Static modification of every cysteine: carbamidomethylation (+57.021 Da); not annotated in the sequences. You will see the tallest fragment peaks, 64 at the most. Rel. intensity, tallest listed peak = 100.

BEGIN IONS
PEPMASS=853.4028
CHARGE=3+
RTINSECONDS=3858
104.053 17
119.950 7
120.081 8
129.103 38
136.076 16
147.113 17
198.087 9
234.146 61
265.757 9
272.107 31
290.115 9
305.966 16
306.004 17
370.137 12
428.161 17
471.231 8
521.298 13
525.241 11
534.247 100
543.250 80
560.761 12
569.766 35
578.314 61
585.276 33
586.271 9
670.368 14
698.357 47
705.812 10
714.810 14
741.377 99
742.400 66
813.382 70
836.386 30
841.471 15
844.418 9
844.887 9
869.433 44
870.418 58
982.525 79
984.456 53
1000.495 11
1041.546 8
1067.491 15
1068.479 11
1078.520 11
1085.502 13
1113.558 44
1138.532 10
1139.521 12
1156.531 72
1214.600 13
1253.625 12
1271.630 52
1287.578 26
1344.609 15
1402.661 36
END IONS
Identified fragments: 104.05 is imm M; 129.10 is y1-18; 136.08 is imm Y; 147.11 is y1; 234.15 is y2; 272.11 is internal MGT-18; 290.12 is internal MGT; 471.23 is b4; 521.30 is y5; 534.25 is b10-18^2; 543.25 is b10^2; 569.77 is b11-18^2; 578.31 is y6; 585.28 is b5; 698.36 is b6; 714.81 is b14-17^2; 741.38 is y7; 813.38 is b7; 836.39 is b16-18^2; 844.89 is y16^2; 869.43 is y8; 870.42 is b8; 982.53 is y9; 984.46 is b9; 1067.49 is b10-18; 1068.48 is b10-17; 1085.50 is b10; 1113.56 is y10; 1138.53 is b11-18; 1139.52 is b11-17; 1156.53 is b11; 1214.60 is y11; 1253.63 is y12-18; 1271.63 is y12; 1287.58 is b12; 1344.61 is b13; 1402.66 is y13
Hits:
#1 RENANIN[Deamidated]GNTAMGTMLQYGSTVSK - 99%
Molecular formula: C104H172N32O39S2
Calculated mass: 2557.1901 Da
Explained intensity: 83%
Backbone bonds with an ion: 18 of 23
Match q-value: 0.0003
Source protein: Anaerobic ribonucleoside triphosphate reductase (nrdD, Q18CJ6)
Protein positions: 125-148
Organism: Clostridioides difficile
Precursor neutral mass: 2557.187 Da

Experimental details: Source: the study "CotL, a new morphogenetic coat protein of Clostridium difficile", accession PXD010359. Sampled organism(s): Clostridioides difficile 630. Recorded for this sample: strain: 630; material: spores; extract: total spore proteins, urea 8 M. Protease for the digest: trypsin. The spectra come from Q Exactive HF, and fragmentation was by HCD.